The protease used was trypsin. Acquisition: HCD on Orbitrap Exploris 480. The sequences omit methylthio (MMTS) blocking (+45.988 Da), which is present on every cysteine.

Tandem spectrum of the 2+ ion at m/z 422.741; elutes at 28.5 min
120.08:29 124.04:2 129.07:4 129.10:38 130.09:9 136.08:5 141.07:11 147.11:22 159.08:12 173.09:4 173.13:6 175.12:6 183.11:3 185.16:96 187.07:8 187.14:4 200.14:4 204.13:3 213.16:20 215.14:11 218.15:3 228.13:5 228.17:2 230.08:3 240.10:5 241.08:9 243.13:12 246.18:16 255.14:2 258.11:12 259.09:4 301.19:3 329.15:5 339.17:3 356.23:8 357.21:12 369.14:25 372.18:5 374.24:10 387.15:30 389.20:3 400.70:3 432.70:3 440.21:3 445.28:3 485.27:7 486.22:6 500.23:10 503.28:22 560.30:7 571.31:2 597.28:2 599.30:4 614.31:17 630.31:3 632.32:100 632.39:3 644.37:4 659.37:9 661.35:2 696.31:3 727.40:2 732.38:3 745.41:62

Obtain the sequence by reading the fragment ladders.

The precursor m/z of 422.741 at charge 2+ translates to a neutral mass of 843.467 Da.

The y ladder begins at 19.018 (water plus a proton) and is read from the C-terminus:
y1 147.11: +128.09 = K
y2 246.18: +99.07 = V
y3 374.24: +128.06 = Q
y4 503.28: +129.04 = E
y5 632.32: +129.04 = E
y6 745.41: +113.09 = L/I
Between the last y ion and the whole peptide (MH+): 99.06 = V

b ladder, read from the N-terminal end, beginning with a proton (1.007):
b2 213.16: +212.15 = possibly L/I + V (order not shown)
b? 599.30: +386.14 = a gap (residues unknown)
Gap from the last b ion to MH+ - H2O: 227.16 = possibly K + V (order not shown)

For the matched peptide, VLEEQVK, the calculated mass is 843.470 Da. Caveat: nothing in these steps tells L from I.

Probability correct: 99%
Annotation: 129.10 y1-H2O+, 130.09 y1-NH3+, 147.11 y1+, 185.16 a2+, 200.14 internal QV-CO, 213.16 b2+, 215.14 internal LE-CO, 228.13 internal QV, 228.17 y2-H2O+, 240.10 internal EQ-H2O, 241.08 internal EE-H2O, 243.13 internal LE, 246.18 y2+, 258.11 internal EQ, 259.09 internal EE, 356.23 y3-H2O+, 357.21 y3-NH3+, 369.14 internal EEQ-H2O, 372.18 internal LEE, 374.24 y3+, 387.15 internal EEQ, 485.27 y4-H2O+, 486.22 internal EEQV, 500.23 internal LEEQ, 503.28 y4+, 571.31 a5+, 599.30 b5+, 614.31 y5-H2O+, 632.32 y5+, 727.40 y6-H2O+, 745.41 y6+